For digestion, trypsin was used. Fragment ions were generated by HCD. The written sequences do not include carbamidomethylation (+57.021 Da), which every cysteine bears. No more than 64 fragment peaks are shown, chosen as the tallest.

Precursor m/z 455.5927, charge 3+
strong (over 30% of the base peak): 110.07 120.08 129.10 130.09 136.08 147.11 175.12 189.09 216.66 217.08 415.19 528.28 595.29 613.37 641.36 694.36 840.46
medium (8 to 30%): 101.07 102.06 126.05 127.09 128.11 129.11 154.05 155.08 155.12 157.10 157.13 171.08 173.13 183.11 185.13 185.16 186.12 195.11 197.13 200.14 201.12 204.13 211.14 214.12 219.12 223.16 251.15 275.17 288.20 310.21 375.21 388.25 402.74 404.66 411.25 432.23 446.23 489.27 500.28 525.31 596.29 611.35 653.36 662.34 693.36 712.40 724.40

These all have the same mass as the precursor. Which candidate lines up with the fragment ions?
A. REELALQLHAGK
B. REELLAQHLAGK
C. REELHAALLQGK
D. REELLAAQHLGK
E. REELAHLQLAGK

REELLAQHLAGK, choice B. For the b and y ions, the match counts are 9 for A, 13 for B, 4 for C, 8 for D and 7 for E.

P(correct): 0.99
Identified fragments: 147.11 y(1) +K, 204.13 y(2) +G, 275.17 y(3) +A, 388.25 y(4) +L, 525.31 y(5) +H, 653.36 y(6) +Q, 724.40 y(7) +A, 415.19 b(3) +REE, 528.28 b(4) +L, 641.36 b(5) +L, 712.40 b(6) +A, 840.46 b(7) +Q, 489.27 b(8) 2+ +H, 129.10 y(1)-H2O, 130.09 y(1)-NH3, 186.12 y(2)-H2O, 129.11 a(1), 613.37 a(5), 101.07 imm. Q, 102.06 imm. E, 110.07 imm. H